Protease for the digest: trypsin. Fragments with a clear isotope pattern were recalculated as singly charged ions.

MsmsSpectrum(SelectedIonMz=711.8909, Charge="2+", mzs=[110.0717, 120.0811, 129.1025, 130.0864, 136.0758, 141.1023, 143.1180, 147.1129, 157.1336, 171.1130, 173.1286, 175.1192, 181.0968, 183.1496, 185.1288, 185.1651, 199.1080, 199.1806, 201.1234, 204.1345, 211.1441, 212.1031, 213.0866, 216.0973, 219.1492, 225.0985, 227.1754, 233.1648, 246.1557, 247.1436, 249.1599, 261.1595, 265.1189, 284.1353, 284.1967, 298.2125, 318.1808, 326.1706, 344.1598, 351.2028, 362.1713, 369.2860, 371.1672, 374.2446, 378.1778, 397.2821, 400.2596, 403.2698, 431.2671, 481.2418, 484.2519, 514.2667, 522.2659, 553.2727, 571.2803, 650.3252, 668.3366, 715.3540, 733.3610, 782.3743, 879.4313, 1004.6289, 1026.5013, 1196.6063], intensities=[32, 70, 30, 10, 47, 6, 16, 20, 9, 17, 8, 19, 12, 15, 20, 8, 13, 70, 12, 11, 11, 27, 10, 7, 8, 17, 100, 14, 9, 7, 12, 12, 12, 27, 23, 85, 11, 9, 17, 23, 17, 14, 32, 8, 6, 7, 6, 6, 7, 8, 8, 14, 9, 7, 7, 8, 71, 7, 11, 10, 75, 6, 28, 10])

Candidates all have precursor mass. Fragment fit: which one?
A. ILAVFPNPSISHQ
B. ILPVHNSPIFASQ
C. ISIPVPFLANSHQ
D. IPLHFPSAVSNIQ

ILAVFPNPSISHQ (A). Matched ions (b and y): 12 for A, 2 for B, 3 for C and 1 for D.

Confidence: almost certain
Matched peaks: 110.0717 -> immonium H | 120.0811 -> immonium F | 143.1180 -> int AV-28 | 157.1336 -> int LA-28 | 171.1130 -> int AV | 173.1286 -> int SI-28 | 185.1288 -> int LA | 199.1806 -> a2 | 201.1234 -> int SI | 212.1031 -> int PN | 219.1492 -> int VF-28 | 225.0985 -> int SH | 227.1754 -> b2 | 247.1436 -> int VF | 284.1353 -> y2 | 284.1967 -> int LAV | 298.2125 -> b3 | 318.1808 -> int AVF | 369.2860 -> a4 | 371.1672 -> y3 | 397.2821 -> b4 | 431.2671 -> int LAVF | 484.2519 -> y4 | 522.2659 -> int PSISH | 553.2727 -> y5-18 | 571.2803 -> y5 | 650.3252 -> y6-18 | 668.3366 -> y6 | 782.3743 -> y7 | 879.4313 -> y8 | 1026.5013 -> y9 | 1196.6063 -> y11